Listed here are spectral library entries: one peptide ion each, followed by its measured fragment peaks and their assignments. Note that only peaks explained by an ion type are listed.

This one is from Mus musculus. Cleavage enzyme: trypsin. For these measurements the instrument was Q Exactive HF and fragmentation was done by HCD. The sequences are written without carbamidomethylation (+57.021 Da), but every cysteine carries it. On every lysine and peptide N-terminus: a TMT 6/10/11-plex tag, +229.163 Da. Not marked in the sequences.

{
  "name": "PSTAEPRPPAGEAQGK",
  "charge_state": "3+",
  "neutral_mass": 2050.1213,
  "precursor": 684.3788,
  "mass": [230.17,376.28,414.26,433.30,484.77,487.31,515.30,542.30,558.35,561.36,586.34,632.39,668.88,687.39,715.38,761.43,818.46,889.50,951.51,986.55,1083.60],
  "ab": [100,5,5,9,3,2,7,6,1,5,9,4,13,8,21,2,4,1,6,6,9],
  "label": ["tag ion","y1","b2","y2","b7++","a3","b3","y9++","a4","y3","b4","y4","y11++","a5","b5","y5","y6","y7","b7-NH3","y8","y9"]
}
Confidence in the match: firm

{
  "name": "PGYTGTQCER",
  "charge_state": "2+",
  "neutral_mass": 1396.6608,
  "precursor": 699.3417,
  "mass": [133.04,136.08,157.11,158.09,175.12,230.17,287.13,304.16,338.15,384.24,447.17,464.19,519.31,547.31,575.22,592.25,620.36,648.36,693.30,705.38,733.29,750.32,778.43,788.41,806.43,851.37,906.49,907.48,934.48,1014.43,1071.45],
  "ab": [11,7,1,12,50,100,6,5,2,10,10,5,12,15,4,2,2,10,2,18,2,7,8,3,9,6,4,4,7,2,7],
  "label": ["imm C(cam)","imm Y","y1-H2O","y1-NH3","y1","tag ion","y2-NH3","y2","y5-H2O++","b2","y3-NH3","y3","a3","b3","y4-NH3","y4","a4","b4","y5","b5","y6-NH3","y6","a6","b6-H2O","b6","y7","a7","a7 iso1","b7","y8","y9"]
}
Confidence in the match: firm